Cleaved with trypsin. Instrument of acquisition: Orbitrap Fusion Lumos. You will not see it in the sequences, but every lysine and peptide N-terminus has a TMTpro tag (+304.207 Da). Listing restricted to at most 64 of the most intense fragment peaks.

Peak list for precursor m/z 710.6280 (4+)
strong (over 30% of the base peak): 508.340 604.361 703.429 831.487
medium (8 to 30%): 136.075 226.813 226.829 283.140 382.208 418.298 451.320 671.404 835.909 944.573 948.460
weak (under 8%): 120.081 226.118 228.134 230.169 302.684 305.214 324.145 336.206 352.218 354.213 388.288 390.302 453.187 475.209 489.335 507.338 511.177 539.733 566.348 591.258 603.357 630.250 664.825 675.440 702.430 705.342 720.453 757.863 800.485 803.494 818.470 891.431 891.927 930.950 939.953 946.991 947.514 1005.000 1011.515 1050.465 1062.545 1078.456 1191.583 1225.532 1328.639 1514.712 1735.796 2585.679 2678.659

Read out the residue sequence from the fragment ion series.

The precursor sits at m/z 710.6280 with charge 4+, so the neutral mass is 2838.483 Da.

y series, C-terminal residue first, counted from water plus a proton (19.018):
y1 451.320: +432.302 = K(+304.21)
y2 508.340: +57.020 = G
y3 671.404: +163.064 = Y
y4 818.470: +147.066 = F
y5 947.514: +129.044 = E
y6 1062.545: +115.031 = D
y7 1191.583: +129.038 = E
y8 1328.639: +137.056 = H
y9 1514.712: +186.073 = W
Delta mass, final y ion to intact peptide (MH+): 1324.78 = a gap that this step does not resolve

b ions: N-terminus first, starting mass one proton (1.007):
b1 418.298: +417.291 = L/I with the terminal +304.21
b2 489.335: +71.037 = A
b3 604.361: +115.026 = D
b4 703.429: +99.068 = V
b5 831.487: +128.058 = Q
b6 944.573: +113.086 = L/I

Joining the ladders at b 944.573 and y 1514.712: 381.21 = a gap that this step does not resolve

That gives LADVQL(381.21 Da)WHEDEFYGK; these steps do not settle the rest. Any L could be I.

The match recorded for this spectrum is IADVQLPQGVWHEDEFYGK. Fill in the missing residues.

381.21 Da is PQGV, whose residues add up to 381.201.
Calculated mass 2838.484 Da; observed 2838.483 Da.

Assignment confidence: 0.99
Peak identities: {"120.081": "immonium F", "136.075": "immonium Y", "226.118": "int. PQ", "228.134": "int. VQ", "283.140": "int. PQG", "305.214": "intact tag", "324.145": "int. WH", "336.206": "y3^2", "382.208": "int. PQGV", "390.302": "a1", "418.298": "b1", "451.320": "y1", "453.187": "int. WHE", "489.335": "b2", "508.340": "y2", "511.177": "int. HEDE", "604.361": "b3", "664.825": "y8^2", "671.404": "y3", "675.440": "a4", "703.429": "b4", "705.342": "int. PQGVWH", "757.863": "y9^2", "803.494": "a5", "818.470": "y4", "831.487": "b5", "835.909": "y11^2", "891.431": "y12-NH3^2", "891.927": "y12-NH3^2+i", "939.953": "y13-NH3^2", "944.573": "b6", "946.991": "b14^2", "947.514": "y5", "948.460": "y13^2", "1005.000": "y14^2", "1011.515": "b15^2", "1062.545": "y6", "1191.583": "y7", "1328.639": "y8", "1514.712": "y9"}